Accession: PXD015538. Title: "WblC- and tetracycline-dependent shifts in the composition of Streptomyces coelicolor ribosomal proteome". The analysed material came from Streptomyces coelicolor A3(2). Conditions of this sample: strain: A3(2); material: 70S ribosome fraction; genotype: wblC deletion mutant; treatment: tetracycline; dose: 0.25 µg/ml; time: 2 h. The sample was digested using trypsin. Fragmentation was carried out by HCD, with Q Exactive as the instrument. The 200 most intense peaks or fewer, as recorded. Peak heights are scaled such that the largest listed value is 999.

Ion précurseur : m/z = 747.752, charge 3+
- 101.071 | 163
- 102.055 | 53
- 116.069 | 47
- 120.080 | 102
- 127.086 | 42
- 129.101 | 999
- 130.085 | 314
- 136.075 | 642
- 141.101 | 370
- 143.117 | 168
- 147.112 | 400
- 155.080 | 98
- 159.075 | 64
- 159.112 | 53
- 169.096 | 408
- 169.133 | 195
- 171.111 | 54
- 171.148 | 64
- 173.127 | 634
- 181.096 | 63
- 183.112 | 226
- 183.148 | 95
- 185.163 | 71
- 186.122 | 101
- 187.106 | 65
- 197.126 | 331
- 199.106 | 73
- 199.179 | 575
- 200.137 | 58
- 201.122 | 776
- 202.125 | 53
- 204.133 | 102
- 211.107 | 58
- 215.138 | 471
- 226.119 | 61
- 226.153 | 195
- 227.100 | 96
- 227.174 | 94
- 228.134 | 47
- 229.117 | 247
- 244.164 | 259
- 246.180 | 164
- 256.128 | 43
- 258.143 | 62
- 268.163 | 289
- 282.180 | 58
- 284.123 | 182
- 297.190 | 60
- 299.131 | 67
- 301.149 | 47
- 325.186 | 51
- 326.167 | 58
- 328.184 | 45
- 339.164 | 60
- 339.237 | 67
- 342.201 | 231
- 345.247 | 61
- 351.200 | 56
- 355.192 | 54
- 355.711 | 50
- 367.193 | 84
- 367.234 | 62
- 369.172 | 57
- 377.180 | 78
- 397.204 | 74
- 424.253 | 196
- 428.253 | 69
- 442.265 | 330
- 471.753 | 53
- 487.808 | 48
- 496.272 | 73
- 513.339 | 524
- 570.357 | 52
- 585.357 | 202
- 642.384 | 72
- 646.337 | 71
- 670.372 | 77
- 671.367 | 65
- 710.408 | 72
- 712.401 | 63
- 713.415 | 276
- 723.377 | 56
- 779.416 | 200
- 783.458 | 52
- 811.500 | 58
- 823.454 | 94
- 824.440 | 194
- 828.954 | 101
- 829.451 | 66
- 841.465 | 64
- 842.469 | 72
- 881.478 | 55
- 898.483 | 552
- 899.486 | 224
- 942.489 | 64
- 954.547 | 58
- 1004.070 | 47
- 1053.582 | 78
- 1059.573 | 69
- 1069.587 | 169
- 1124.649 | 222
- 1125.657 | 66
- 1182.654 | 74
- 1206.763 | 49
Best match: [+57.0215]-KKPEGIYSVIDLQAEPAVVK, probability 40%; K[+57.0215]KPEGIYSVIDLQAEPAVVK, probability 20%; KK[+57.0215]PEGIYSVIDLQAEPAVVK, probability 15%
Too few site-determining ions to place the modification firmly.
Fragment matches (first sequence): 101.07 [immonium Q], 102.06 [immonium E], 129.10 [y1-H2O], 130.09 [y1-NH3], 136.08 [immonium Y], 147.11 [y1], 173.13 [y3 2+], 186.12 [b1], 246.18 [y2], 268.16 [PAV internal], 284.12 [PEG internal], 297.19 [b2-NH3], 328.18 [VID internal], 342.20 [IDL internal], 345.25 [y3], 355.19 [KPE internal], 355.71 [b6 2+], 367.23 [PAVV internal], 369.17 [AEPA internal], 397.20 [PEGI internal], 471.75 [b8-H2O 2+], 513.34 [y5], 642.38 [y6], 710.41 [b6], 713.42 [y7], 823.45 [y8-H2O], 824.44 [y8-NH3], 841.47 [y8], 842.47 [y16-H2O 2+], 942.49 [b8-H2O], 954.55 [y9], 1059.57 [b9], 1069.59 [y10], 1182.65 [y11]